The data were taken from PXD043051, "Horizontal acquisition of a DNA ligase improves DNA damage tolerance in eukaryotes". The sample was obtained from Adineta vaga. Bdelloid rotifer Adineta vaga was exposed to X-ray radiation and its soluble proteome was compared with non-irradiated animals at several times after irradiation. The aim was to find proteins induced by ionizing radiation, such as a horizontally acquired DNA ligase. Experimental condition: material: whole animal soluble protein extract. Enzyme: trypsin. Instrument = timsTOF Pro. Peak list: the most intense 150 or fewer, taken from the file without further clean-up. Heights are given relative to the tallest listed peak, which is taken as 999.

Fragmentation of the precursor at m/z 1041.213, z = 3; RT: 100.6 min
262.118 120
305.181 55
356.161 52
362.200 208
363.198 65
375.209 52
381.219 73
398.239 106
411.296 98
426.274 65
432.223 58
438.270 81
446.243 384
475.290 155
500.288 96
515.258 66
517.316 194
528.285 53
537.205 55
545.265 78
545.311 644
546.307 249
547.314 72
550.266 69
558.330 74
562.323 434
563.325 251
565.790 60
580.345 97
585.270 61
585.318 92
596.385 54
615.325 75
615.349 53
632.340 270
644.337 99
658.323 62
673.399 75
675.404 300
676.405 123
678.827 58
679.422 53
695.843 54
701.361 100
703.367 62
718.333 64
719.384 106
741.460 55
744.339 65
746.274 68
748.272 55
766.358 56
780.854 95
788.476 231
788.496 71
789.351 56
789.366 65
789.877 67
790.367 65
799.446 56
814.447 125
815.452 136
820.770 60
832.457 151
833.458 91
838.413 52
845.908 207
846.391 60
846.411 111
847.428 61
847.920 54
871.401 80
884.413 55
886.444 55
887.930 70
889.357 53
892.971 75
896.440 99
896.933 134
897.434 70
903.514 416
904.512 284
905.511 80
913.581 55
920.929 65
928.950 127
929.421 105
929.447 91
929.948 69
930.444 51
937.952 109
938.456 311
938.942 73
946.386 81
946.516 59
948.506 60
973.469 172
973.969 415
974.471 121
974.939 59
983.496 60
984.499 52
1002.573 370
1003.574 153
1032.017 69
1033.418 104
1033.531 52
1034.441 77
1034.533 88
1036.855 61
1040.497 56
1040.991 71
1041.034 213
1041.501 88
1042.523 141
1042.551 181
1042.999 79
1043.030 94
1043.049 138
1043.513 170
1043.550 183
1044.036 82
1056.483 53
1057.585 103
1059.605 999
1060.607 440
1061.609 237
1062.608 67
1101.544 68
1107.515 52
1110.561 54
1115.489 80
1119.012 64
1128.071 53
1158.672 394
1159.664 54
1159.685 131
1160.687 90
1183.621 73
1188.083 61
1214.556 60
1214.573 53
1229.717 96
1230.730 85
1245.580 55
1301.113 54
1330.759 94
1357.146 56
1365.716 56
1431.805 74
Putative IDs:
- LFNAVSSLNC(cam)TLRDITTGVGVDILSLGGTK (90%)
Modified residues: carbamidomethylation on C10; Molecular formula: C135H229N37O45S; Monoisotopic mass: 3120.6489 Da; Intensity explained: 48%; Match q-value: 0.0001; Measured neutral mass: 3120.617 Da; Order not fixed by the main ion series: L1-N3, C10-G18, G28-K30
Matched peaks:
  305.181 y3
  362.200 y4
  475.290 y5
  562.323 y6
  675.404 y7
  788.496 y8
  903.514 y9
  1002.573 y10
  1059.605 y11
  1158.672 y12
  375.209 b3
  446.243 b4
  545.311 b5
  632.340 b6
  719.384 b7
  832.457 b8
  946.516 b9
  1032.017 b19^2
  1365.716 y27-17^2
  528.285 b5-17
  615.325 b6-17
  701.361 b7-18
  814.447 b8-18
  973.969 b18-17^2
  1101.544 b21-17^2
  517.316 a5
  262.118 int(FN)
  432.223 int(FNAV)
  563.325 y6 isotope
  676.405 y7 isotope
  833.458 b8 isotope
  904.512 y9 isotope
  905.511 y9 2nd isotope
  974.471 b18-17^2 isotope
  1003.574 y10 isotope
  1060.607 y11 isotope
  1061.609 y11 2nd isotope
  1062.608 y11 3rd isotope
  1159.685 y12 isotope
  1160.687 y12 2nd isotope